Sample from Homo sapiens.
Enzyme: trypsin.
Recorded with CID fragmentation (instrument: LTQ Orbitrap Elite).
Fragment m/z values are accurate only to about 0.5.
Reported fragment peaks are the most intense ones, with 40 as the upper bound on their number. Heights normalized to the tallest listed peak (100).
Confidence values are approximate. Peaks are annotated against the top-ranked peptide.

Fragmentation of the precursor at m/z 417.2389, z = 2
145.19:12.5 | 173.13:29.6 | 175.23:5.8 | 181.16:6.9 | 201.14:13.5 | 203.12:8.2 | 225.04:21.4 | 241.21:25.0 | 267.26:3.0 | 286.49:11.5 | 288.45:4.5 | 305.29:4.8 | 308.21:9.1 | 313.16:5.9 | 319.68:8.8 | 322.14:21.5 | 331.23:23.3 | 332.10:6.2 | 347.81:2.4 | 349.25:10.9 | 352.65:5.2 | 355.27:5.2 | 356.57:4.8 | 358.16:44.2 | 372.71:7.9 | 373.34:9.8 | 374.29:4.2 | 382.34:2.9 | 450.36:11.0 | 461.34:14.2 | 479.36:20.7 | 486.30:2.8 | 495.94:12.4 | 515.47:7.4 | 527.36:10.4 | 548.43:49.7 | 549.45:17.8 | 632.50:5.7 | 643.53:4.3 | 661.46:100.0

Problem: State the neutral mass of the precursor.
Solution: With 1.00728 as the proton mass, (m/z − 1.00728) × 2 = 832.463 Da.

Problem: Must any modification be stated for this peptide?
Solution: No reportable modification.

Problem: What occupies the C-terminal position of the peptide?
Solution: Lysine, symbol K.

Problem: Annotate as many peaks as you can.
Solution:
461.34  y4
548.43  y5
661.46  y6
173.13  b2
373.34  b4
486.30  b5
643.53  y6-18
355.27  b4-18
145.19  a2
331.23  y3-17 or y6^2
549.45  y5+i

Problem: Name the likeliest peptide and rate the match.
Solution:
- TALSLSNK (prob. 0.95)

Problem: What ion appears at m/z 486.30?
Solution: m/z 486.30 is labelled b5, which refers to the first 5 residues (TALSL), charge 1+.

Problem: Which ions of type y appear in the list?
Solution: y4, y5 and y6.